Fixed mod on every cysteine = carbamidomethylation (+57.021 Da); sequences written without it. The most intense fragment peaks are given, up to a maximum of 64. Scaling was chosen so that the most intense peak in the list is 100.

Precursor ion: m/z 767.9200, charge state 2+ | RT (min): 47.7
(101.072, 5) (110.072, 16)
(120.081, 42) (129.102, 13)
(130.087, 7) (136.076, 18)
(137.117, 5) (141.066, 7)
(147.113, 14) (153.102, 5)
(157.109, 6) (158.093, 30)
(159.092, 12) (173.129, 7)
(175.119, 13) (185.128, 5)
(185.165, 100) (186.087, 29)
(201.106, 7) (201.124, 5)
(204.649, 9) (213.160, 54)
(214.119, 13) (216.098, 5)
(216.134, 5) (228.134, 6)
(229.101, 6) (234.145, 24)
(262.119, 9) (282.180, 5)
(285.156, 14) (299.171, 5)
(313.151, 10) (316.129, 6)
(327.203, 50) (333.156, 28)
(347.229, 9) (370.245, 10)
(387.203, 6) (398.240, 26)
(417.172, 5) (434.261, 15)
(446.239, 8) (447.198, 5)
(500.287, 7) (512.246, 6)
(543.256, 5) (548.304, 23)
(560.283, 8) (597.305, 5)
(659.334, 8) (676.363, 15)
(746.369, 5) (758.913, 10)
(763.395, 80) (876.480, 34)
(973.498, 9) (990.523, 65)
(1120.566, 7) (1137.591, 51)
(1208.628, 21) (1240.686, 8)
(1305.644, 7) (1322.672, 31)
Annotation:
147.113,y1
234.145,y2
347.229,y3
434.261,y4
548.304,y5
676.363,y6
763.395,y7
876.480,y8
990.523,y9
1137.591,y10
1208.628,y11
1322.672,y12
213.160,b2
327.203,b3
398.240,b4
129.102,y1-H2O
130.087,y1-NH3
216.134,y2-H2O
659.334,y6-NH3
746.369,y7-NH3
973.498,y9-NH3
1120.566,y10-NH3
1305.644,y12-NH3
185.165,a2
370.245,a4
758.913,parent-H2O²⁺
158.093,int. NA-CO
173.129,int. LS-CO
186.087,int. NA
201.124,int. LS
214.119,int. VN
216.098,int. SQ
228.134,int. NL
262.119,int. FN
285.156,int. VNA
333.156,int. NAF
417.172,int. SQNS
446.239,int. AFNL
447.198,int. NAFN
101.072,immonium Q
120.081,immonium F
Rank 1: LVNAFNLSQNSLSK
P(correct): 0.90
Molecular formula: C67H111N19O22
Monoisotopic mass: 1533.8151 Da
Mass error: +6.7 ppm
Share of listed intensity explained: 83%
Protein match: Mitochondrial protein C2orf69 (C2orf69, Q8N8R5)
Protein positions: 191-204
Taxon: Homo sapiens
Measured neutral mass: 1533.825 Da
Order not fixed by the main ion series: L1-V2

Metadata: The origin of the sample is Homo sapiens. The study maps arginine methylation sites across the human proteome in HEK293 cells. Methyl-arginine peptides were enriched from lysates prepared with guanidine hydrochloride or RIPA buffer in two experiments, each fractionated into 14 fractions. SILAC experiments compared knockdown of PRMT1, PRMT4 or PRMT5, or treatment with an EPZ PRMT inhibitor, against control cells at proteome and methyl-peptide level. Conditions of this sample: strain: HEK293; material: cells; method: SILAC labelling; fraction: 14. Ion dissociation was performed by HCD.